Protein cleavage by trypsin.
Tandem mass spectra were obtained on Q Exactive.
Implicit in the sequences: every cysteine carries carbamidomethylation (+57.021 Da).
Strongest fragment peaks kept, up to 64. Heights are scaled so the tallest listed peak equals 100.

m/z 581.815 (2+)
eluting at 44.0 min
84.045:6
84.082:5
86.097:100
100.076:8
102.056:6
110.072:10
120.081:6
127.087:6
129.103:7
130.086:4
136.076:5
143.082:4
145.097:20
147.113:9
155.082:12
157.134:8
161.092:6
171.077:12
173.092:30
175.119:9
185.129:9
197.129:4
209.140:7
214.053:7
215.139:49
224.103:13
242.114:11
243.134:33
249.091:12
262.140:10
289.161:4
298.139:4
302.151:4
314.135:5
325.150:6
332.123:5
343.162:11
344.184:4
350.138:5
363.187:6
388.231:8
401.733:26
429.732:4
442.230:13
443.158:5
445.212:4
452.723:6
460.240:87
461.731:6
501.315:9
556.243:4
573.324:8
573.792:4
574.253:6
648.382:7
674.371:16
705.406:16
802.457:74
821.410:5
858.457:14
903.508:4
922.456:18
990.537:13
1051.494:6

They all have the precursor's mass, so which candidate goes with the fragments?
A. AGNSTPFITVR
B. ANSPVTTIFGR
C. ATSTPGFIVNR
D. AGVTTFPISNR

ATSTPGFIVNR, listed as C. b and y ions that find a matching peak: 1 for A, 1 for B, 11 for C and 2 for D.

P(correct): 0.99
Identified fragments:
Imm-L/I 86.097
y7 802.457
b2 173.092
y7^2 401.733
a2 145.097
y6 705.406
y9 990.537
b2-H2O 155.082
b4-H2O 343.162
b3-H2O 242.114
y4 501.315
y1 175.119
y3 388.231
y5 648.382
Imm-F 120.081
y2 289.161
PGF internal 302.151
y8 903.508
Probable second peptide in the scan: IETM(+15.99)TIPTDK, charge 2, m/z 582.79; its peaks: y1 147.113, b2 243.134, y2 262.140, b3 344.184, y3 363.187, y4 460.240, y5 573.324, y6 674.371, y7 821.410, y8 922.456, y9 1051.494